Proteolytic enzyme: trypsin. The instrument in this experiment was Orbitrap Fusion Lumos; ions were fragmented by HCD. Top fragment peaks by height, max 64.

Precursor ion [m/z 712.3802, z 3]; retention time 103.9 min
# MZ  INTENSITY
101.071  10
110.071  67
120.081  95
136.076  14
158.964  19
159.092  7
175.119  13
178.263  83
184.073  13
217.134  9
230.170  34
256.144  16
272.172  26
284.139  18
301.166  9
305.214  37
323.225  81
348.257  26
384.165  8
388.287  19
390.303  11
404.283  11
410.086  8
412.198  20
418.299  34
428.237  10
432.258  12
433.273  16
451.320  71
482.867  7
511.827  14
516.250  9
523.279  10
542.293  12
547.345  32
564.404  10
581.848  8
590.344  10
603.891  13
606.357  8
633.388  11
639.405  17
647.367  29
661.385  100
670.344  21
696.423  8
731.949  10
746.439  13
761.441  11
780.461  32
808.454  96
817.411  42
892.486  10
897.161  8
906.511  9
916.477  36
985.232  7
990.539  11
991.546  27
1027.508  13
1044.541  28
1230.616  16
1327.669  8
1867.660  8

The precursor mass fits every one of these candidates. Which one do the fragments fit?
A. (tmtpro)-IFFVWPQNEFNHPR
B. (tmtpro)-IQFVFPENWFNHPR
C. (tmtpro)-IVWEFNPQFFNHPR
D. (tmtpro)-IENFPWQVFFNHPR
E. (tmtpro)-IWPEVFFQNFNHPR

Option D.

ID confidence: 99%
Identified fragments: 661.39 (b3); 808.45 (b4); 120.08 (imm F); 110.07 (imm H); 817.41 (y6); 305.21 (intact tag); 916.48 (y7); 418.30 (b1); 547.35 (b2); 780.46 (a4); 1044.54 (y8); 272.17 (y2); 670.34 (y5); 412.20 (int. PWQ); 284.14 (int. PW); 1230.62 (y9); 256.14 (int. PW-CO); 1027.51 (y8-NH3); 175.12 (y1); 633.39 (a3); 390.30 (a1); 101.07 (imm Q); 523.28 (y4); 1327.67 (y10); 159.09 (imm W)